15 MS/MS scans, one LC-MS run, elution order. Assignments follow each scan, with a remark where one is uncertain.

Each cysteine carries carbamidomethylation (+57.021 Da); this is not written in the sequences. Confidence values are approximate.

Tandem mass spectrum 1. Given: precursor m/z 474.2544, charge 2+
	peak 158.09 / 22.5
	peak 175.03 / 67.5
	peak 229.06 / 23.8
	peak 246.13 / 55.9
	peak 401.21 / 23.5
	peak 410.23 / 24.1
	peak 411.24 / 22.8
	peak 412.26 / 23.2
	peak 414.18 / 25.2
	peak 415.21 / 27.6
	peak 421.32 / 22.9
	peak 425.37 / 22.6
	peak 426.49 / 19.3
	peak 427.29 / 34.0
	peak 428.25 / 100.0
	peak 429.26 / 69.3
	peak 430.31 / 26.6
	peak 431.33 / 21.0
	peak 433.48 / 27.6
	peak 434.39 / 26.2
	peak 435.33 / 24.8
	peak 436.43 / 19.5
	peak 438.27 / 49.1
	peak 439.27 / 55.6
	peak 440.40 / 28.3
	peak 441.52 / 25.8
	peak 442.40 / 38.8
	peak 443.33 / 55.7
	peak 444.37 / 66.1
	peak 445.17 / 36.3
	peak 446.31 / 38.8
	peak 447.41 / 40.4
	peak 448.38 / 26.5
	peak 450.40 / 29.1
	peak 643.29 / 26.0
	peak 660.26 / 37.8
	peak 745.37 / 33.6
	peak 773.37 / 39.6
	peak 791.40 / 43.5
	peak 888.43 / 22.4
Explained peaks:
ion	m/z
y1 +R	175.03
y8	791.40
b4	415.21
b7 +TGS	660.26
b8 +L	773.37
y1-NH3	158.09
y4-H2O	414.18
b7-NH3	643.29
Matches:
1. RGSNTGSLR | favoured

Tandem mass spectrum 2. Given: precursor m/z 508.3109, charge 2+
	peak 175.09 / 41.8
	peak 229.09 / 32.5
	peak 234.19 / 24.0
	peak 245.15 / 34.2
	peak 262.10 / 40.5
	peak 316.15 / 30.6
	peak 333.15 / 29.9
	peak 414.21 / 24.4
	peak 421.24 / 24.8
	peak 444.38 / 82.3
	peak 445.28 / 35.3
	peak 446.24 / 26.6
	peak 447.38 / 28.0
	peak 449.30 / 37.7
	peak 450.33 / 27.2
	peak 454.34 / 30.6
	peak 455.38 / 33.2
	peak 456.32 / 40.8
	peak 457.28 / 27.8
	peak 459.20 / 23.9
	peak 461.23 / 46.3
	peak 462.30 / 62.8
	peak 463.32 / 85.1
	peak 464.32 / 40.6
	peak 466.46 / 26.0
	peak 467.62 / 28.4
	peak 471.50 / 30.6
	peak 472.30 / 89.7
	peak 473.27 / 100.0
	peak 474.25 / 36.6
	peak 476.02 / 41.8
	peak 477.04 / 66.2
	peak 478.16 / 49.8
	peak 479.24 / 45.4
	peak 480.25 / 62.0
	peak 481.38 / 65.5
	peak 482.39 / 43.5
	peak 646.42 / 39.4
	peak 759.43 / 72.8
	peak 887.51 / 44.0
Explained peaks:
ion	m/z
y6	646.42
y7 +L	759.43
y8 +K	887.51
y8^2	444.38
a2	229.09
Matches:
1. KKLEEVAAK | uncertain

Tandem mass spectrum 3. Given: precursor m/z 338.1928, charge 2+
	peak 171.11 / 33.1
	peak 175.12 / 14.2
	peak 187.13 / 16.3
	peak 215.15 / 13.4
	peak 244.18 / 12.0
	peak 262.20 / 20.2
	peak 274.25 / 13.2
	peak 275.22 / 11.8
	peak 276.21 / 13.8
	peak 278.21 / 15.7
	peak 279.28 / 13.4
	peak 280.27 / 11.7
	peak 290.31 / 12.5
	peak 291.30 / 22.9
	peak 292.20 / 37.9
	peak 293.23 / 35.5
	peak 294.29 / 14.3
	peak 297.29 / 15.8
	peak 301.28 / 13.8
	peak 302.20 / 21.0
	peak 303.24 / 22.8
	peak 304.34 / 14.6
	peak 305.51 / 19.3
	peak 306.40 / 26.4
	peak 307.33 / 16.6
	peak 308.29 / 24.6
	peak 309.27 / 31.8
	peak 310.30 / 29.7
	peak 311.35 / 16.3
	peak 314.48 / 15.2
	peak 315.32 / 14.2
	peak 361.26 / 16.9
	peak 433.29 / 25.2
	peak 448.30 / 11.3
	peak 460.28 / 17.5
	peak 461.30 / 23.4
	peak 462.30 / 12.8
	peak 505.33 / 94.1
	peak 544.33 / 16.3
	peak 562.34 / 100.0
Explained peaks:
ion	m/z
y1 +R	175.12
y2 +S	262.20
y3 +V	361.26
y4 +S	448.30
y5 +G	505.33
y6 +G	562.34
b2 +LG	171.11
y6-H2O	544.33
y2-H2O or y5-H2O^2	244.18
Matches:
1. LGGSVSR | secure
Chemical formula: C27H50N10O10; Error: -0.1 ppm

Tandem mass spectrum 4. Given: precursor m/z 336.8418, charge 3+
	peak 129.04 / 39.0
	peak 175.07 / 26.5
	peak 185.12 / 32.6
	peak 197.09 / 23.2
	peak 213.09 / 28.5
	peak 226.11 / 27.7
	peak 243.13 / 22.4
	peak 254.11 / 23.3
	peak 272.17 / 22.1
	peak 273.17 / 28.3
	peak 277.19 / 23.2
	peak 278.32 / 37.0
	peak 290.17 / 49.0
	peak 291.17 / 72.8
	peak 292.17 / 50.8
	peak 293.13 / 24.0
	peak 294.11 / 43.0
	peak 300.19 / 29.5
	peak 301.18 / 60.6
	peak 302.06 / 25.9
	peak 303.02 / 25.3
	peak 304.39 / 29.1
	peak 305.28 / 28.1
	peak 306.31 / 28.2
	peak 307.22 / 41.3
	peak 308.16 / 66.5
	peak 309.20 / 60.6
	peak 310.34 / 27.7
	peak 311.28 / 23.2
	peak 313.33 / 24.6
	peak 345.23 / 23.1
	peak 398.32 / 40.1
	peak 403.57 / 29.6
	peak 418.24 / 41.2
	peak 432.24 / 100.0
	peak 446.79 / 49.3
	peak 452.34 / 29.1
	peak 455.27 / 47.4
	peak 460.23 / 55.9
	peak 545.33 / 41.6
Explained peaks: nothing assigned
Matches: no reliable match

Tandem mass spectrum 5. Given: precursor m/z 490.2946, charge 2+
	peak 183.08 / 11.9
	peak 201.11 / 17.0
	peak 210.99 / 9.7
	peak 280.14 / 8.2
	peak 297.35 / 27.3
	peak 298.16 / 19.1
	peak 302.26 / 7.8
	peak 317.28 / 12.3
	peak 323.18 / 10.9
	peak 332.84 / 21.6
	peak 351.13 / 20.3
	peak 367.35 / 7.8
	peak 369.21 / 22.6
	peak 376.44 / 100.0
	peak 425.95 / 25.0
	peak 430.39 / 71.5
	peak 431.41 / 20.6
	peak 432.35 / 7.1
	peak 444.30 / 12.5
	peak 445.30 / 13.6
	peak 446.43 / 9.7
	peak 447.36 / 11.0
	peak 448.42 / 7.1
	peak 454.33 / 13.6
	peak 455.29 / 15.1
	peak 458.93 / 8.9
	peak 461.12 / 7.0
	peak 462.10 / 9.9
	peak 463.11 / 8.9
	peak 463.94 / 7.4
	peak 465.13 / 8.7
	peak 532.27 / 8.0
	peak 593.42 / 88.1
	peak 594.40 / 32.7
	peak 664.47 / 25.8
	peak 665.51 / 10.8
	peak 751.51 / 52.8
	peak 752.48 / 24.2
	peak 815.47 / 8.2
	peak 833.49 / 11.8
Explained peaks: nothing assigned
Matches: not identified

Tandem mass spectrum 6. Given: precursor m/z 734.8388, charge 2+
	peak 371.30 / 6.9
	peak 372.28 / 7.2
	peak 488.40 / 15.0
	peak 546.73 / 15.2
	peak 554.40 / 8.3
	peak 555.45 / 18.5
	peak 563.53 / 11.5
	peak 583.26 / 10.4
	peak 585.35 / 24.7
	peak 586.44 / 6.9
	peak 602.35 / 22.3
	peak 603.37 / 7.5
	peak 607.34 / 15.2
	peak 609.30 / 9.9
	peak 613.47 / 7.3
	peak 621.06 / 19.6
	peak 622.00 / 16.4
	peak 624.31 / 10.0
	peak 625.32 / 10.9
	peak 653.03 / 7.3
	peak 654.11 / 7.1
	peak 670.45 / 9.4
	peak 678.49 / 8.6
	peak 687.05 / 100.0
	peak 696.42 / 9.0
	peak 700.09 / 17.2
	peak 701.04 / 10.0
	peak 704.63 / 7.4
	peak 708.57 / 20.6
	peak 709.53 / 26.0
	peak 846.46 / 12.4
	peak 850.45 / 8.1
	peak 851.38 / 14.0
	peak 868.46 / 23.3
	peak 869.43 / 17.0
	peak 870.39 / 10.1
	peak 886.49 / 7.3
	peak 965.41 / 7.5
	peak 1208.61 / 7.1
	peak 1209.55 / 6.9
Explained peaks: nothing assigned
Matches: no peptide assigned

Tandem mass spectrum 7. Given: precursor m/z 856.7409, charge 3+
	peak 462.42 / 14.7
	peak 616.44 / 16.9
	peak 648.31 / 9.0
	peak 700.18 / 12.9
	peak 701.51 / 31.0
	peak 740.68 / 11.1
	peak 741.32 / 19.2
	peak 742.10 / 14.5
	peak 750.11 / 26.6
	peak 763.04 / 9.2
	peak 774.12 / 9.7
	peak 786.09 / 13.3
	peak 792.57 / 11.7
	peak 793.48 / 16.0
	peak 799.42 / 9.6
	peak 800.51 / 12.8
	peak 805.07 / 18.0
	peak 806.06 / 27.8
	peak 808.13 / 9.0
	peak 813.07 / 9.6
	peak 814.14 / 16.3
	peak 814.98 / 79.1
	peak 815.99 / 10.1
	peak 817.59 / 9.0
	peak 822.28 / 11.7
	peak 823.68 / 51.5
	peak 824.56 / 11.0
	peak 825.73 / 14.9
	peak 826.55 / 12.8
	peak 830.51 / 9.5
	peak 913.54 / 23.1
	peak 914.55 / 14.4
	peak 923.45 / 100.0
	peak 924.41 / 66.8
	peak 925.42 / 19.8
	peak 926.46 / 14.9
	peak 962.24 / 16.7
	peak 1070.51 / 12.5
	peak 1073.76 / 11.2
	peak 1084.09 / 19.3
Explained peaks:
ion	m/z
y8	923.45
y8^2	462.42
y9 +F	1070.51
b7	700.18
b15^2	750.11
b16^2 +F	823.68
y8+i	924.41
Matches:
1. FAVSSAHPINDSGNTFPSSNISYR | uncertain

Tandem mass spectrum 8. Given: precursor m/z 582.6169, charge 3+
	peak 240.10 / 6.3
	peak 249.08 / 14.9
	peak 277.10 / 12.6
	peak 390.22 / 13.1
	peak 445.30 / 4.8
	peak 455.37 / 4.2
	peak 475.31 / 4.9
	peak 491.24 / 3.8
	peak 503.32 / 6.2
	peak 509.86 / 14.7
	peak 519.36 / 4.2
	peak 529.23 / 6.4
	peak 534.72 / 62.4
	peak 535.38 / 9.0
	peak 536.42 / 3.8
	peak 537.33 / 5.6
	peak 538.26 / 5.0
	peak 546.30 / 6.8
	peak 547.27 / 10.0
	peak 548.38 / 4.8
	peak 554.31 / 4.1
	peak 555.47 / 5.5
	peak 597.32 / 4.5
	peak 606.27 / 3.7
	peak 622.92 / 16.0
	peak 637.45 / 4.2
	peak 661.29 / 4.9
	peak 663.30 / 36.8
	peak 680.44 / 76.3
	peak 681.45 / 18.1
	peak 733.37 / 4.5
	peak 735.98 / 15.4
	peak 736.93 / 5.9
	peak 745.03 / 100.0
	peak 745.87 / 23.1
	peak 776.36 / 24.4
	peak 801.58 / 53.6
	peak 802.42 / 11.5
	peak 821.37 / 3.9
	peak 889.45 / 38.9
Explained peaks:
ion	m/z
y5	661.29
y8^2 +NNE	509.86
y10^2 +LL	622.92
y11^2 +D	680.44
y12^2 +E	745.03
y13^2 +L	801.58
b3-H2O	240.10
b6-H2O	597.32
y13^3 or b10-H2O^2	534.72
b13^2 or y12-H2O^2	735.98
Matches:
1. GSLEDLLNNETFHEK | secure
Chemical formula: C75H116N20O28; Error: +1.2 ppm

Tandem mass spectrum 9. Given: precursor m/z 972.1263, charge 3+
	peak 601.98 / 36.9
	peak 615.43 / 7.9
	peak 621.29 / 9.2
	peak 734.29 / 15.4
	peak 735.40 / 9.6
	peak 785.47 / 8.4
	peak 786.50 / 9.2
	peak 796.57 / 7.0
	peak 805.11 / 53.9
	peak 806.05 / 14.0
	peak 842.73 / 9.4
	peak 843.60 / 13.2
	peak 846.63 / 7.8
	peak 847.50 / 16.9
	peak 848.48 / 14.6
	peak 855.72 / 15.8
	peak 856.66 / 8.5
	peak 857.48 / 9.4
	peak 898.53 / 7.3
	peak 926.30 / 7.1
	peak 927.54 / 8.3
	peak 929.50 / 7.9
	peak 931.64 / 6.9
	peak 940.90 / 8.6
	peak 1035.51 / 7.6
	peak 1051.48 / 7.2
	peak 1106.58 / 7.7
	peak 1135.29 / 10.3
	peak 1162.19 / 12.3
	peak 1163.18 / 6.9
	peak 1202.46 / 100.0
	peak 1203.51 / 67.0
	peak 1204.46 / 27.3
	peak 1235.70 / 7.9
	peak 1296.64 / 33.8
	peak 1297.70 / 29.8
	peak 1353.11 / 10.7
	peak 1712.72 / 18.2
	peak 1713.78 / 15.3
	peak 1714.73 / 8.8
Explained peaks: nothing assigned
Matches: no reliable match

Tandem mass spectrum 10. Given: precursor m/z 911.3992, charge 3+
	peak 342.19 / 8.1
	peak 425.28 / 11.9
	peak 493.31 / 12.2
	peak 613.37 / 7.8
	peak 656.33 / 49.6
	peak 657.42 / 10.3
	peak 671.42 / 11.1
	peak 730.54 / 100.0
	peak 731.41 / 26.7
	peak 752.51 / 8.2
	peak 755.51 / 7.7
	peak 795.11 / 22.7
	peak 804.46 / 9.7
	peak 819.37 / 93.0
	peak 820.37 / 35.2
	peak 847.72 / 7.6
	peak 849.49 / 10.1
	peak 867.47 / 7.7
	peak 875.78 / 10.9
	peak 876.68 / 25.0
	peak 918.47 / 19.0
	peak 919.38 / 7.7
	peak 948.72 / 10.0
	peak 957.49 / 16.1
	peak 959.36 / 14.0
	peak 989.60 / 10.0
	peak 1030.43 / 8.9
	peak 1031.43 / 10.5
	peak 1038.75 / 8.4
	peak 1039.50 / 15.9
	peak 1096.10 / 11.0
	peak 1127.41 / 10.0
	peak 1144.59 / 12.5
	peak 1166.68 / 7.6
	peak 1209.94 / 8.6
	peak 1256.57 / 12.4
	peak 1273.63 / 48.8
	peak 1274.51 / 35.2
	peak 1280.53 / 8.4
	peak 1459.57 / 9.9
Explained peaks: nothing assigned
Matches: no confident match

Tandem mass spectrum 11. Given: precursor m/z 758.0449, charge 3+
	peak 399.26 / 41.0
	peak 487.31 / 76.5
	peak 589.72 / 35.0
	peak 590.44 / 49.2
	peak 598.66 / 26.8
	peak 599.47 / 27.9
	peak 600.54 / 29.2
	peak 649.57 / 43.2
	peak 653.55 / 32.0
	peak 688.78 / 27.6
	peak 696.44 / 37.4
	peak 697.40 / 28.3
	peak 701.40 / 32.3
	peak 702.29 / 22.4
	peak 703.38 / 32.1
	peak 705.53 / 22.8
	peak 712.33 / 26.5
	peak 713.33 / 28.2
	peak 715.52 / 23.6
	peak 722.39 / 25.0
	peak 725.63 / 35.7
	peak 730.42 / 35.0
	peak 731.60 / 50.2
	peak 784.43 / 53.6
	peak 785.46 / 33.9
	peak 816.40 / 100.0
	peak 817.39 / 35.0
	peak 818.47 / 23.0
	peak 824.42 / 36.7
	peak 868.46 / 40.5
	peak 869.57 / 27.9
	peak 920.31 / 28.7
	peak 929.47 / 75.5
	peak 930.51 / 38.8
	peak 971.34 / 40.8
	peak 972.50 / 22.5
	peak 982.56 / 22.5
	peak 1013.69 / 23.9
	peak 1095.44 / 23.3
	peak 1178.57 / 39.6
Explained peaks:
ion	m/z
y4	487.31
y6 +VD	701.40
y7 +D	816.40
y8 +I	929.47
y16^2	920.31
y18^3 +PK	688.78
b6	696.44
b8 +GD	868.46
b10 +LN	1095.44
b11^2 +T	598.66
y10^2 or b11-H2O^2	589.72
y7+i	817.39
b8+i	869.57
y8+i	930.51
Matches:
1. (pyro)-QPPKDFGDLNTFIDVDPDKK | probable
Chemical formula: C103H154N24O34; Error: +3.1 ppm

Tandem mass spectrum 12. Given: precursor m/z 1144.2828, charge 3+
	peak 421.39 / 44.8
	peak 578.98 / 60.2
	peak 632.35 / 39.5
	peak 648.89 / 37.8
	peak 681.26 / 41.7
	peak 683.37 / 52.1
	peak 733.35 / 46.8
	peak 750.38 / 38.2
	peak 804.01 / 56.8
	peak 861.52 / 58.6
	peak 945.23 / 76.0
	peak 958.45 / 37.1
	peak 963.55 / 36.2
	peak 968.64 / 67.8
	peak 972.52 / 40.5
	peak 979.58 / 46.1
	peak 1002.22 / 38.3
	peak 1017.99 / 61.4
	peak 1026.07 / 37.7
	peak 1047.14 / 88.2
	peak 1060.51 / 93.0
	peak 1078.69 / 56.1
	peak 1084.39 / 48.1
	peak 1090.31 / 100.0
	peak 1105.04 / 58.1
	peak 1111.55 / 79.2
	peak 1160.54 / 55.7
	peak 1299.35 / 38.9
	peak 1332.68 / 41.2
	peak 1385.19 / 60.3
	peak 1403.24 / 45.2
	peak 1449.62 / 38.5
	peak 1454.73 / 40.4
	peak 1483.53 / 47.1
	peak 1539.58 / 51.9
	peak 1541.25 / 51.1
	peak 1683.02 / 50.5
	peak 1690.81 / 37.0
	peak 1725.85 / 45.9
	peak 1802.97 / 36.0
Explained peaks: nothing assigned
Matches: unidentified

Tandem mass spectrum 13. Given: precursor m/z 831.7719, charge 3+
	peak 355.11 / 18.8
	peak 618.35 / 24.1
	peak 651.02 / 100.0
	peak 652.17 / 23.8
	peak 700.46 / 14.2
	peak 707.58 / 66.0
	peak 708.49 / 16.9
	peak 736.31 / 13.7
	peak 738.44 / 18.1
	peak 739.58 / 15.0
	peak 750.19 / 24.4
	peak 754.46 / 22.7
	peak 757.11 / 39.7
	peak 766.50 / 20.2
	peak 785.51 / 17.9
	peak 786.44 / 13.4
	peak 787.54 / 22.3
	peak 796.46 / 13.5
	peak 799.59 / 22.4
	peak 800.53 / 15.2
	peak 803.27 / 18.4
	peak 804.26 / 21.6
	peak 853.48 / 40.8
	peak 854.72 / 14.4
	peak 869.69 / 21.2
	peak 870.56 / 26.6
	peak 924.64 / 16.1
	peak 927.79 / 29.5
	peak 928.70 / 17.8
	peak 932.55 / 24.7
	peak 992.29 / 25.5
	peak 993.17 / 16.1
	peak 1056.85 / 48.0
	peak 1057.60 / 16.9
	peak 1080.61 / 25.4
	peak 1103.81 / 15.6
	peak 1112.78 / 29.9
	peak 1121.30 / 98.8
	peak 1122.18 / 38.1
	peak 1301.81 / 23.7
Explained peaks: nothing assigned
Matches: no peptide assigned

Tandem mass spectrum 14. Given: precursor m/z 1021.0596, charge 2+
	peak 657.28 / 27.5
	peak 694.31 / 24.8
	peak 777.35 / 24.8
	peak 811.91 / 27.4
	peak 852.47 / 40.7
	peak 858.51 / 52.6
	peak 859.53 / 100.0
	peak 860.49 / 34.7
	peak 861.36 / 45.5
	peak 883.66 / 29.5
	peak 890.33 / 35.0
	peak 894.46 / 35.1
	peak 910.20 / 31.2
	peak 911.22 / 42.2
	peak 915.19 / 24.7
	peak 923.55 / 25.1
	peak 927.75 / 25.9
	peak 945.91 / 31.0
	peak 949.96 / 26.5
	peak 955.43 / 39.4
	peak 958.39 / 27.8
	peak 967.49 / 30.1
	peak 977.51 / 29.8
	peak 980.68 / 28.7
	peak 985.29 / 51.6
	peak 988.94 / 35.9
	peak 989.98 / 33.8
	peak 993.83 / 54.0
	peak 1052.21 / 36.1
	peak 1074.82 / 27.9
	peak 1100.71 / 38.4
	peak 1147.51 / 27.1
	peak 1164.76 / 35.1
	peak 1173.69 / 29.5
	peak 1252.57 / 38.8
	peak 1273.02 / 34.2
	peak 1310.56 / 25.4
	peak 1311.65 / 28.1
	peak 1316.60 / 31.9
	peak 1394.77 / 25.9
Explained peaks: nothing assigned
Matches: no peptide assigned

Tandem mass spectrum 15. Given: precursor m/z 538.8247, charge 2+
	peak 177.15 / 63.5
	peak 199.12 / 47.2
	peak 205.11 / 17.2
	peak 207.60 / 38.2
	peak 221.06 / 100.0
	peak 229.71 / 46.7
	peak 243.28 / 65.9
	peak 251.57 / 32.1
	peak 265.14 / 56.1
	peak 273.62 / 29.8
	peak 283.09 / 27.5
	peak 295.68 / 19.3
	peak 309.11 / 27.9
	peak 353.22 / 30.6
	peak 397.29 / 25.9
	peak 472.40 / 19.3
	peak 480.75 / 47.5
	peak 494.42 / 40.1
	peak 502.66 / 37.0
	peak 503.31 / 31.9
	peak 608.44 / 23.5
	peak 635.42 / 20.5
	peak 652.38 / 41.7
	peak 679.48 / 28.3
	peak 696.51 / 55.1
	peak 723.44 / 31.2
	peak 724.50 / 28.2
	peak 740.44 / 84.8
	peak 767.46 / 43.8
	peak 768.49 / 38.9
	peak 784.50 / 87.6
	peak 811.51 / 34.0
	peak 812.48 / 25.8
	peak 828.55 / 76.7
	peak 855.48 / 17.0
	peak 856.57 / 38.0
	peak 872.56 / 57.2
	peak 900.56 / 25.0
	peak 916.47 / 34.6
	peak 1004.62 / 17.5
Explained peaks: nothing assigned
Matches: none found

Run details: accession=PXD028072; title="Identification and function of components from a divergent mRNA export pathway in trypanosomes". Origin (species): Trypanosoma cruzi Dm28c. Experimental condition: strain: Dm28c; genotype: wild type. The enzyme used for digestion was trypsin. Spectrometer: LTQ Orbitrap XL ETD. Fragment masses are of low resolution, good to about 0.5 m/z.